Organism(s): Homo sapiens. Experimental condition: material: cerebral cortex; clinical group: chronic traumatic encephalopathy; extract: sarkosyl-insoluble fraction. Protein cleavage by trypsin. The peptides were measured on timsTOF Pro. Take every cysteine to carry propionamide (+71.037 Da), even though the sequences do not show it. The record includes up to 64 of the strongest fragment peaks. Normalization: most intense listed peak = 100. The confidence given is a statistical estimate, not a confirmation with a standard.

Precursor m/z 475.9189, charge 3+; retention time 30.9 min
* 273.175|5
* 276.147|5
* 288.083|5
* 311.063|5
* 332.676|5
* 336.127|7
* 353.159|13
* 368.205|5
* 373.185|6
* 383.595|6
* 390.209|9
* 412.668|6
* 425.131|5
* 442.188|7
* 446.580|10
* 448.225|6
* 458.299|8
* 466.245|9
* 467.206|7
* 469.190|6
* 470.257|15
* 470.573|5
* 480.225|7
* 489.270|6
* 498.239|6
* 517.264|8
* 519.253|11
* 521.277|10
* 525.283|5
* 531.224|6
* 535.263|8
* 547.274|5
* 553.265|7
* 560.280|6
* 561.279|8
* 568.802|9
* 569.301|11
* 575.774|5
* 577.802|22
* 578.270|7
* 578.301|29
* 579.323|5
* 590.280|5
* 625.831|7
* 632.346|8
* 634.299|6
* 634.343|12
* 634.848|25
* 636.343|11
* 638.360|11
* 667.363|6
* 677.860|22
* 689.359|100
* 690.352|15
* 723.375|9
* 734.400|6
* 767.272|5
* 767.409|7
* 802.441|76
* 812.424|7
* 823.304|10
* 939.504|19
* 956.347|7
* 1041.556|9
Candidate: ASINTHLGIEQSR (confidence 0.99)
PTMs: none | Calculated monoisotopic mass: 1424.7372 Da | Error: -1.6 ppm | Cleavages seen: 9 of 12 | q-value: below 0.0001 | Observed mass: 1424.735 Da | Residues whose order the peaks leave open: N4-T5, Q11-R13
Ion assignments: 390.209 (y3+), 519.253 (y4+), 632.346 (y5+), 689.359 (y6+), 802.441 (y7+), 939.504 (y8+), 470.257 (y8++), 577.802 (y10++), 634.343 (y11++), 677.860 (y12++), 373.185 (y3-NH3+), 568.802 (y10-H2O++), 625.831 (y11-NH3++), 353.159 (internal NTH), 466.245 (internal INTH), 569.301 (y10-H2O++ M+1), 578.301 (y10++ M+1)